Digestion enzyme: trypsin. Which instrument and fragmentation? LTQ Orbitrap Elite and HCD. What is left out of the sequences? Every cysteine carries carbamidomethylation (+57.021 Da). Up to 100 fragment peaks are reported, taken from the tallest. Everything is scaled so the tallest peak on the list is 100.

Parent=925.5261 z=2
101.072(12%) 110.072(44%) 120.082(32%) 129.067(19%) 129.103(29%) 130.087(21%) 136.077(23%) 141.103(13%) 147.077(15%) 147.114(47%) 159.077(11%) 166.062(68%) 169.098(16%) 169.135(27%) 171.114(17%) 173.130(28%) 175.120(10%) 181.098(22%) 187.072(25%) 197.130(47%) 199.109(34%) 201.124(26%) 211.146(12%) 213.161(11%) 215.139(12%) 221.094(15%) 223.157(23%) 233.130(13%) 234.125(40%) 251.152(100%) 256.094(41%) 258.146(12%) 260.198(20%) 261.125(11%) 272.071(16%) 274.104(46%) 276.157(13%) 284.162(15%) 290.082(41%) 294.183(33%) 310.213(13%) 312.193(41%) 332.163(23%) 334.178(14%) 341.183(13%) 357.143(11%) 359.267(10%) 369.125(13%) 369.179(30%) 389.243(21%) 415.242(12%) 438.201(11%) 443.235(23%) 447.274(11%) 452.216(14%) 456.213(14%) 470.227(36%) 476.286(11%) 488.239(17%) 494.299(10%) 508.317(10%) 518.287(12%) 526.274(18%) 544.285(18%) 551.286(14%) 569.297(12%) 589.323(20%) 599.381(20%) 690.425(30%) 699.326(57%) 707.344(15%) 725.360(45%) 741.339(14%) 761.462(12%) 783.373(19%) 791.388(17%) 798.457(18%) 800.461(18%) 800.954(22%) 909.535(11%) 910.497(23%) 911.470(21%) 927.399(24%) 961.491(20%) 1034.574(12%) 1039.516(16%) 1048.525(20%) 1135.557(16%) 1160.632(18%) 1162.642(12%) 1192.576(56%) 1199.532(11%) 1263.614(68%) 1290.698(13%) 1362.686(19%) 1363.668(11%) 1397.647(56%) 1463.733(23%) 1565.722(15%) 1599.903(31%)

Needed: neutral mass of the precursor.
First m/z − 1.00728, then × 2: 1849.038 Da.

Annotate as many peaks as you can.
y1 = 147.11, y2 = 260.20, y3 = 359.27, y6 = 690.43, y7 = 761.46, y9 = 1034.57, y10 = 1162.64, y11 = 1290.70, y14 = 1599.90, y14 2+ = 800.46, b2 = 251.15, b4 = 447.27, b10 = 1160.63, y1-H2O = 129.10, y1-NH3 = 130.09, a2 = 223.16, int(PVI) = 310.21, int(APY) = 332.16, int(YAV) = 334.18, imm(Q) = 101.07, imm(H) = 110.07, imm(Y) = 136.08

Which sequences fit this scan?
{"IHPVIQQCLAPYAVLK": "high, 99%"}